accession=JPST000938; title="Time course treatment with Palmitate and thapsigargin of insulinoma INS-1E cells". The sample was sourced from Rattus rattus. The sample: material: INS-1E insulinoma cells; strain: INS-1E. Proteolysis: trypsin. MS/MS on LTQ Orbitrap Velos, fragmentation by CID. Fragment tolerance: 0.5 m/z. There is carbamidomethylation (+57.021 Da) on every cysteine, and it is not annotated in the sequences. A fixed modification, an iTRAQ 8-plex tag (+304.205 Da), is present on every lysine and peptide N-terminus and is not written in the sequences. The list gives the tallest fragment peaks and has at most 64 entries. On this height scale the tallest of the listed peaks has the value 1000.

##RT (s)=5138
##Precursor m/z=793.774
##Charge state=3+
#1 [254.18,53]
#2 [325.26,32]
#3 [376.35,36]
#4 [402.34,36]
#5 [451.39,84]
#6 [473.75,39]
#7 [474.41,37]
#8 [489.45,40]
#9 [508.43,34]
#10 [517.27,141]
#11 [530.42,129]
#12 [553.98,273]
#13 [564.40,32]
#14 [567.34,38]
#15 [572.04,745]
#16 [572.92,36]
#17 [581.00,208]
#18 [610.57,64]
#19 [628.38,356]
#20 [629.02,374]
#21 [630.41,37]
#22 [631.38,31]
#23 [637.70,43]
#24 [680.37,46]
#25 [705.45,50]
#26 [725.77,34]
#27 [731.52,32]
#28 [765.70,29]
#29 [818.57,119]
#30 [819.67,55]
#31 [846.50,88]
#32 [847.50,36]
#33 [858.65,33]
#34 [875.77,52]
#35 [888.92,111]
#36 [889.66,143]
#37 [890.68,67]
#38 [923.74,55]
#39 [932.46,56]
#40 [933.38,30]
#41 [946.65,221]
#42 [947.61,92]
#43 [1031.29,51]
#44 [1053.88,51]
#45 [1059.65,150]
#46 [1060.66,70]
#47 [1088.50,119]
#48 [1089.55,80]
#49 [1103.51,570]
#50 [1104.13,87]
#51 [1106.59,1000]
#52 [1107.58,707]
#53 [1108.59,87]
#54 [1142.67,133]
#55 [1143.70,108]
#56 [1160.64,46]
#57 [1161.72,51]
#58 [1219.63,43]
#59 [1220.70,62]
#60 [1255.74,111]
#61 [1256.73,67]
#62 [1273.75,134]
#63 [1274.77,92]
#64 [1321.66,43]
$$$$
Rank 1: ALSEIAGITLPYDTLDQVR, probability 0.99
Modifications: only the fixed ones | Formula: C99[13C]7H175N26[15N]O34 | Theoretical neutral mass: 2378.3000 Da | Cleavages seen: 15 of 18 | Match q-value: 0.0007 | Protein match: NADH-ubiquinone oxidoreductase 75 kDa subunit, mitochondrial (Ndufs1, Q66HF1) | Residues whose order the peaks leave open: S3-E4, P11-Y12, Q17-V18
Marked peaks:
376.35 → b1
402.34 → y3
489.45 → b2
517.27 → y4
530.42 → b8(2+)
553.98 → y9(2+)
572.04 → b9-18(2+)
581.00 → b9(2+)
610.57 → y10(2+)
628.38 → b10-18(2+)
630.41 → y5
705.45 → b4
731.52 → y6
818.57 → b5
819.67 → b5 M+1
846.50 → y7
847.50 → y7 M+1
875.77 → b14(2+)
889.66 → b6
890.68 → b6 M+1
946.65 → b7
947.61 → b7 M+1
1059.65 → b8
1060.66 → b8 M+1
1103.51 → b18(2+)
1106.59 → y9
1107.58 → y9 M+1
1142.67 → b9-18
1143.70 → b9-18 M+1
1160.64 → b9
1219.63 → y10
1255.74 → b10-18
1256.73 → b10-18 M+1
1273.75 → b10
1274.77 → b10 M+1